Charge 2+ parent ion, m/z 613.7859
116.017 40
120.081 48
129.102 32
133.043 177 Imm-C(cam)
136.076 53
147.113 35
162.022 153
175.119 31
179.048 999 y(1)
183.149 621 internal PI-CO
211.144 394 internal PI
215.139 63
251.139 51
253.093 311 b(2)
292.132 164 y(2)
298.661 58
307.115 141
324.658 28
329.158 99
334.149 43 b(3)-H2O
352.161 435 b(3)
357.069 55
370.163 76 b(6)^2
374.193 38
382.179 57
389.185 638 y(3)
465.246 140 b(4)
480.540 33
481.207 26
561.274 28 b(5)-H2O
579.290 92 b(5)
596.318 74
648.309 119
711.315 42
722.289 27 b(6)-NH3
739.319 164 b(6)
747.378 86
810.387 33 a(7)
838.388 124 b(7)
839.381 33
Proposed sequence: DHVINC[Carbamidomethyl]VPIC[Carbamidomethyl] (prob. 0.99)
Molecular formula: C51H83N15O16S2; Theoretical neutral mass: 1225.5584 Da; Cleavages seen: 8 of 9; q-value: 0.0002; Source protein: Complement component C8 gamma chain (CO8G, B9EM38); Order not fixed by the main ion series: D1-H2

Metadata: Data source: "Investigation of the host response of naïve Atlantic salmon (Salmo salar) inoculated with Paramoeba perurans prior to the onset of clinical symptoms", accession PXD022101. Sample origin: Salmo salar. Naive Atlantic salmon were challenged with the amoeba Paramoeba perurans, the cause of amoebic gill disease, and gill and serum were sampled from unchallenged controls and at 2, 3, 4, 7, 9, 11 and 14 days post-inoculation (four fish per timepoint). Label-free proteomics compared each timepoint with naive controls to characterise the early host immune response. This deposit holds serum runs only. Experimental condition: material: blood serum. The proteins had been digested by trypsin. Acquisition: HCD on Q Exactive.